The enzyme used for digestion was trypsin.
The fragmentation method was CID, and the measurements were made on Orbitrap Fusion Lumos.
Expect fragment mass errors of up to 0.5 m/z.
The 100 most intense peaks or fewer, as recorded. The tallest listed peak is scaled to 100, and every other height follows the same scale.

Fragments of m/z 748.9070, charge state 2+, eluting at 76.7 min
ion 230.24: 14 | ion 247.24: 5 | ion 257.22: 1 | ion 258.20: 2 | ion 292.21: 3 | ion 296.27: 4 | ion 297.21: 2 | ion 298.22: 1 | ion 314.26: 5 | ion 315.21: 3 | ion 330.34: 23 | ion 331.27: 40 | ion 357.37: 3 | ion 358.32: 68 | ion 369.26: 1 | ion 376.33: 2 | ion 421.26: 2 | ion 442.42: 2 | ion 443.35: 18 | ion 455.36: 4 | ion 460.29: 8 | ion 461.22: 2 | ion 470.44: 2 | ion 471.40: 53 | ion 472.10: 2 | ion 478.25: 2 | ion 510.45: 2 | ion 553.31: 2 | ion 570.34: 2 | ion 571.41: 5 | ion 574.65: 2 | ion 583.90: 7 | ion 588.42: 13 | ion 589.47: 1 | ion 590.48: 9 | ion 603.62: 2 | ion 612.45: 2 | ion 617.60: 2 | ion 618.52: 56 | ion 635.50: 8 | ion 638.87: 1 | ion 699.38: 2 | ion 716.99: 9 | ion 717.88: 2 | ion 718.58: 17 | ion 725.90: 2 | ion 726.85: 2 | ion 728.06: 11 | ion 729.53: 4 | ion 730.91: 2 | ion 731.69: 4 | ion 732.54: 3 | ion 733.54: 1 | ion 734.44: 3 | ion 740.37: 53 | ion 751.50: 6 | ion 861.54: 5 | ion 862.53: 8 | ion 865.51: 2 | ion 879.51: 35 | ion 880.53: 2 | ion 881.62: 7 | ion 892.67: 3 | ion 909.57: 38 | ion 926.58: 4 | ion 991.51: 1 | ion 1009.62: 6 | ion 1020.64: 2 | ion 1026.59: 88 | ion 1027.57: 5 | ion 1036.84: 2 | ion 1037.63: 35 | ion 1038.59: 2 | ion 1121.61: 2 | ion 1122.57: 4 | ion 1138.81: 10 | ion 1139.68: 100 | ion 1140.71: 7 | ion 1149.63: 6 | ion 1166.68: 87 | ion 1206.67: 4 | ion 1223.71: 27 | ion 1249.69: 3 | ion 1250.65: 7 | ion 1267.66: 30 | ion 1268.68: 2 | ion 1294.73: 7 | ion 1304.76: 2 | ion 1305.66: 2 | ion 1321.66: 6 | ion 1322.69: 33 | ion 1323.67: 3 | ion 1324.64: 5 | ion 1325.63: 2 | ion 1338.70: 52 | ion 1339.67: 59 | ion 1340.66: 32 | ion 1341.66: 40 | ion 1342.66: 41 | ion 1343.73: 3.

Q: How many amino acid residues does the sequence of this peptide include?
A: 10 residues long.

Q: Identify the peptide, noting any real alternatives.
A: {"(+229.16)-QLFQYQEGVR": 0.99}

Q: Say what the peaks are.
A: 1139.68 -> y9; 1026.59 -> y8; 1166.68 -> b7; 358.32 -> b1; 618.52 -> b3; 471.40 -> b2; 740.37 -> parent-H2O(2+); 331.27 -> y3; 909.57 -> b5; 1037.63 -> b6; 879.51 -> y7; 1322.69 -> b9; 1223.71 -> b8; 330.34 -> a1; 443.35 -> y4-NH3 or a2; 718.58 -> a4; 588.42 -> y5; 590.48 -> a3; 862.53 -> y7-NH3; 460.29 -> y4; 1140.71 -> y9 M+1; 881.62 -> a5; 751.50 -> y6; 1149.63 -> b7-NH3; 314.26 -> y3-NH3; 1027.57 -> y8 M+1; 861.54 -> y7-H2O; 571.41 -> y5-NH3; 1122.57 -> y9-NH3; 729.53 -> b4-NH3; 1206.67 -> b8-NH3; 1323.67 -> b9 M+1; 734.44 -> y6-NH3; 1121.61 -> y9-H2O; 880.53 -> y7 M+1; 442.42 -> y4-H2O; 1038.59 -> b6 M+1; 461.22 -> y4 M+1; 1304.76 -> b9-H2O; 589.47 -> y5 M+1

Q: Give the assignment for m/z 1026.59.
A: m/z 1026.59 represents y8, namely the last 8 residues (FQYQEGVR), charge 1+.